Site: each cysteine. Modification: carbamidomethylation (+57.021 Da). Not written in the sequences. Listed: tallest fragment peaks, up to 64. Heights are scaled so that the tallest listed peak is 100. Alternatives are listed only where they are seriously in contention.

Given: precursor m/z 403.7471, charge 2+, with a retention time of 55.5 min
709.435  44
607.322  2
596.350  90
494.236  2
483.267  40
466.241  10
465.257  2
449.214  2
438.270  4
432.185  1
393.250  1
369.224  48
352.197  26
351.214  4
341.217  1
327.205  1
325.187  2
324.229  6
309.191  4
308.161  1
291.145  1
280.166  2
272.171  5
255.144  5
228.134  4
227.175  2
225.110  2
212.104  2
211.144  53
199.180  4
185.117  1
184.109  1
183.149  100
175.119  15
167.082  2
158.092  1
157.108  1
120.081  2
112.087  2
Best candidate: IPLPPNR
Estimated confidence: 0.55
Close rivals: PILPPNR - 0.10
The peaks leave doubt about the order of one residue pair.
Marked peaks (best match):
- a2, 183.149
- y5, 596.350
- b2, 211.144
- y4, 483.267
- y1, 175.119
- y4-NH3, 466.241
- b3, 324.229
- internal-PN, 212.104
- y4-H2O, 465.257
- imm R-NH3, 112.087
- y1-NH3, 158.092
- y1-H2O, 157.108
- internal-PN-CO, 184.109

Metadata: Protease: trypsin. Instrument: Q Exactive HF (fragmentation by HCD).